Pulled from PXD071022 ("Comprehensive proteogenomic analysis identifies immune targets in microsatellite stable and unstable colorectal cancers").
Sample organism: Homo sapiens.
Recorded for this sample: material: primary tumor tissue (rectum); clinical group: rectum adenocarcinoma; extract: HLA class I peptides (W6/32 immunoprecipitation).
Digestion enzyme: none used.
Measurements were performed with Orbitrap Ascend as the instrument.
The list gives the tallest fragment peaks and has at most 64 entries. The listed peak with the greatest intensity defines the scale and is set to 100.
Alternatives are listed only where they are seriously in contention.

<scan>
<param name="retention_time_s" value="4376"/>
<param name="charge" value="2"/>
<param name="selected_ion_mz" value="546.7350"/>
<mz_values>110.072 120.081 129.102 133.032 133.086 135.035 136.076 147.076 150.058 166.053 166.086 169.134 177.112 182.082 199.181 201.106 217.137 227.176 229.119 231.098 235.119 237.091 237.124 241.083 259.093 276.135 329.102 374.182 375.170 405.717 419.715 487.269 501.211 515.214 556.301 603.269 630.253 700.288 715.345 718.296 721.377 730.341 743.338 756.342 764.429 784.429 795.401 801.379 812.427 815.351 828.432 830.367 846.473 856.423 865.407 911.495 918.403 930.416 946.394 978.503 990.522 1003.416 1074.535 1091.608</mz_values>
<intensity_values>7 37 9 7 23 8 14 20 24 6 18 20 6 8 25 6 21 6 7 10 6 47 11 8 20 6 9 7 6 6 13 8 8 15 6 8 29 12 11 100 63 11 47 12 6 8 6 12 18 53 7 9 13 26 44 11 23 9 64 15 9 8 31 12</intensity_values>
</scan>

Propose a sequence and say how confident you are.
RMWEDPMGA, 0.99

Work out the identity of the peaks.
* 718.30 = b5
* 946.39 = b7
* 815.35 = b6
* 147.08 = y2
* 700.29 = b5-18
* 603.27 = b4
* 1003.42 = b8
* 375.17 = y4

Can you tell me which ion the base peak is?
m/z 718.296 = b5; the first 5 residues (RMWED), charge 1+.